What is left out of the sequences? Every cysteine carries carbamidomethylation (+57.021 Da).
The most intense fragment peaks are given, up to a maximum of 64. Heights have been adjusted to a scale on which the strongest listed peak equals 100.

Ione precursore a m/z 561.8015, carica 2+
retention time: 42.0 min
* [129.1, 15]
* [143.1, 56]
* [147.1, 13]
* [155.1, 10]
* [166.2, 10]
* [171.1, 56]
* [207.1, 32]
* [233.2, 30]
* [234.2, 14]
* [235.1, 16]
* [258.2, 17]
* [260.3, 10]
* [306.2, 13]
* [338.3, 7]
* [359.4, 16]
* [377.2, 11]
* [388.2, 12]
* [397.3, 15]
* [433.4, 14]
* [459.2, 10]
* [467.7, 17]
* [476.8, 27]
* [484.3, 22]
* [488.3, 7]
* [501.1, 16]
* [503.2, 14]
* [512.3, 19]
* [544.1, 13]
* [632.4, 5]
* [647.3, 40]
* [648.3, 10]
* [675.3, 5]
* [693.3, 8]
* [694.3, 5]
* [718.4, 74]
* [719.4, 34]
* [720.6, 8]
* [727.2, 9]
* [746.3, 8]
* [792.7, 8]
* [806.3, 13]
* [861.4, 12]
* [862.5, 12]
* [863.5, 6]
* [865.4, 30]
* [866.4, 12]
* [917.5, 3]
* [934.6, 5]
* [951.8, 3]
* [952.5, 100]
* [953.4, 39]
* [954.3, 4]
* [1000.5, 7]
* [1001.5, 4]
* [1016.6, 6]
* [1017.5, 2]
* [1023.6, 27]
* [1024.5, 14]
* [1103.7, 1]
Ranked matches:
* VASFAYSHIK 0.99
Precursor error: +1.3 ppm; Bond coverage: 9 of 9; Precursor neutral mass: 1121.588 Da; Specificity: one end was not made by the enzyme; Order not fixed by the main ion series: none
Fragment annotation:
129.1,y1-H2O
143.1,a2
147.1,y1
171.1,b2
258.2,b3
260.3,y2
377.2,a4
397.3,y3
433.4,y7++
476.8,y8++
484.3,y4
503.2,y9-H2O++
512.3,y9++
647.3,y5
648.3,y5 iso1
718.4,y6
719.4,y6 iso1
865.4,y7
866.4,y7 iso1
934.6,y8-H2O
952.5,y8
953.4,y8 iso1
1023.6,y9
1024.5,y9 iso1

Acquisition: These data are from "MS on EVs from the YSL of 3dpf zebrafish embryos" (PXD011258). Material from Danio rerio was analysed. The sample: material: extracellular vesicles. Protease used: trypsin. Instrument: LTQ Orbitrap, HCD. Fragment m/z values are accurate only to about 0.5.